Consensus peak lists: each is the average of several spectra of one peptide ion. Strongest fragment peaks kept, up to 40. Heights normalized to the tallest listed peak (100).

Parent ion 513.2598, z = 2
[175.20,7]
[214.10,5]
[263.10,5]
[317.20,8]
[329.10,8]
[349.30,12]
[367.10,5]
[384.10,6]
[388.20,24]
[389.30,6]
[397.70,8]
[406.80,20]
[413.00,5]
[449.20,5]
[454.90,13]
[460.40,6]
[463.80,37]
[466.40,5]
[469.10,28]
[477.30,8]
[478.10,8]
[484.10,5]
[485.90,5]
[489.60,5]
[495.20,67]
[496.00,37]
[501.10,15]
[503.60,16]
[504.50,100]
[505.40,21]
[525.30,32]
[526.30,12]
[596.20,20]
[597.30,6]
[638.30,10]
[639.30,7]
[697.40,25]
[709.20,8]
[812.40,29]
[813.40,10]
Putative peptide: VNDTAHAAAR 0.99
PTMs: none
Monoisotopic mass: 1024.5050 Da
Explained intensity: 64%
Bond coverage: 8 of 9
Protein's organism: Schizosaccharomyces pombe
Order not shown by the fragments: none
Peak identities: y1 (175.20) | y3 (317.20) | y4 (388.20) | y5 (525.30) | y5++ (263.10) | y6 (596.20) | y7 (697.40) | y7++ (349.30) | y8 (812.40) | y8++ (406.80) | y9++ (463.80) | b2 (214.10) | b3 (329.10) | b5 (501.10) | b6 (638.30) | b7 (709.20) | y8-H2O++ (397.70) | y9-H2O++ (454.90) | b5-NH3 (484.10) | p-H2O++ (504.50) | y4 isotope (389.30) | y5 isotope (526.30) | y6 isotope (597.30) | y8 isotope (813.40)

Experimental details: The sample was prepared from Schizosaccharomyces pombe. These are CID spectra. The fragment scans are low resolution (about ±0.5 m/z).